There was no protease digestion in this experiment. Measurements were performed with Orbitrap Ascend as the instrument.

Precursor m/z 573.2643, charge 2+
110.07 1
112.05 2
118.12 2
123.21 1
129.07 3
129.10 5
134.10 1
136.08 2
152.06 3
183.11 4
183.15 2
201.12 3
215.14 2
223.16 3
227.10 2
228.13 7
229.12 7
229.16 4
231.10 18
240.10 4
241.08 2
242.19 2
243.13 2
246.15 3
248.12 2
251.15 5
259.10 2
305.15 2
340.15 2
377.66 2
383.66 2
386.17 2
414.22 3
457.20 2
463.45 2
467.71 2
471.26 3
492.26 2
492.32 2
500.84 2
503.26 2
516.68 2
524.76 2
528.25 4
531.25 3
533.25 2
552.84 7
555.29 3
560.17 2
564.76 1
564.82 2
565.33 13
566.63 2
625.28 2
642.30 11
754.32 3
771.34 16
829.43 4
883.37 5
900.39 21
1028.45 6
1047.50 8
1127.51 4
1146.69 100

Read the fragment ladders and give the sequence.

The precursor ion at m/z 573.2643 carries charge 2+, so its neutral mass is 1144.514 Da.

We read the b series from the N-terminus, starting from a proton (1.007):
b2 251.15: +250.14 = a gap consistent with H + L/I
b3 414.22: +163.07 = Y
b4 528.25: +114.03 = N
b5 642.30: +114.05 = N
b6 771.34: +129.04 = E
b7 900.39: +129.05 = E
b8 1028.45: +128.06 = Q
Remainder from the last b ion to MH+ minus water: 99.06 = V

Reading, N- to C-terminus: {250.14}YNNEEQV (unresolved stretches are given as masses).

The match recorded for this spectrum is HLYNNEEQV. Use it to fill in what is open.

250.14 Da is HL, whose residues add up to 250.143.
The whole peptide comes to 1144.515 Da, against 1144.514 measured.

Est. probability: 99%
Identified fragments: H immonium (110.07), Y immonium (136.08), a2 (223.16), y2-H2O (228.13), y2-NH3 (229.12), y2 (246.15), b2 (251.15), b6-NH3++ (377.66), b6++ (386.17), b3 (414.22), b4 (528.25), b5-NH3 (625.28), b5 (642.30), b6-NH3 (754.32), b6 (771.34), b7-NH3 (883.37), b7 (900.39), b8 (1028.45)